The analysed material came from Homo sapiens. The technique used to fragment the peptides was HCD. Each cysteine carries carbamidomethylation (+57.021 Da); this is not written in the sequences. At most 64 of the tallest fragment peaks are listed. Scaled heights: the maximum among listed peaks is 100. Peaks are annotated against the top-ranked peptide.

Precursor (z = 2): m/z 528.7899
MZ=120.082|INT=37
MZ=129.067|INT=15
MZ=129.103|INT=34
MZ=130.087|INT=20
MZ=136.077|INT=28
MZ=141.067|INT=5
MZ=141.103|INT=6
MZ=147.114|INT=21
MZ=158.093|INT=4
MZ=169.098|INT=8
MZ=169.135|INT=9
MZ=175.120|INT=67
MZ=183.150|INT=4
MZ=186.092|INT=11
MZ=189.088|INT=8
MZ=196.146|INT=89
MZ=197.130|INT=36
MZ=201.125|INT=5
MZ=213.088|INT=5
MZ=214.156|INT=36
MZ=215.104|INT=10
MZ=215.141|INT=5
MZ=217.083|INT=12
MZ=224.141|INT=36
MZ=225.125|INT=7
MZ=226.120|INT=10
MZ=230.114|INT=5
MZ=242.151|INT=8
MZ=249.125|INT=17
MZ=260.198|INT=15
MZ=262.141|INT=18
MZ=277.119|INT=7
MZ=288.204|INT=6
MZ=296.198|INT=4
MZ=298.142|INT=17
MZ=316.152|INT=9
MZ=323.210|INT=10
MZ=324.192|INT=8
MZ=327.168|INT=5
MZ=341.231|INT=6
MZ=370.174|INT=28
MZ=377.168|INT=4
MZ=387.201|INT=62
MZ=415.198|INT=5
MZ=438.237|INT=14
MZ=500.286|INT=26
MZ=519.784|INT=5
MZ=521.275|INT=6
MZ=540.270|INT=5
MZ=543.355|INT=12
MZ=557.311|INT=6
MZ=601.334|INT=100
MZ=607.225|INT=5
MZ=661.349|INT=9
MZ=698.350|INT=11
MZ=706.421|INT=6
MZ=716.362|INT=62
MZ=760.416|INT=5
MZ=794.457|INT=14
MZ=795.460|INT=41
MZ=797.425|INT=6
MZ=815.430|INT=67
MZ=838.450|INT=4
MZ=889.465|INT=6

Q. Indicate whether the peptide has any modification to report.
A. No modifications to list.

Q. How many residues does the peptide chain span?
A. 9 residues long.

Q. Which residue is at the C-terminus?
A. The residue is arginine (R).

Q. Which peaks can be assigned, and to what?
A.
y5	601.33
y7	815.43
y1	175.12
y3	387.20
y6	716.36
TL-H2O internal	197.13
b2-H2O	224.14
a2	214.16
y3-NH3	370.17
y4	500.29
VDT-H2O internal	298.14
b4-H2O	438.24
DT internal	217.08
y6-H2O	698.35
VD internal	215.10
b3-H2O	323.21
VDT internal	316.15
DT-CO internal	189.09
b2	242.15
b3-NH3	324.19
b2-NH3	225.13
y7-H2O	797.43
b5-NH3	540.27
PD internal	213.09
TL internal	215.14
prec-H2O^2	519.78
y1-NH3	158.09

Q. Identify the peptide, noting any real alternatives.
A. QIVDTLPDR - 0.99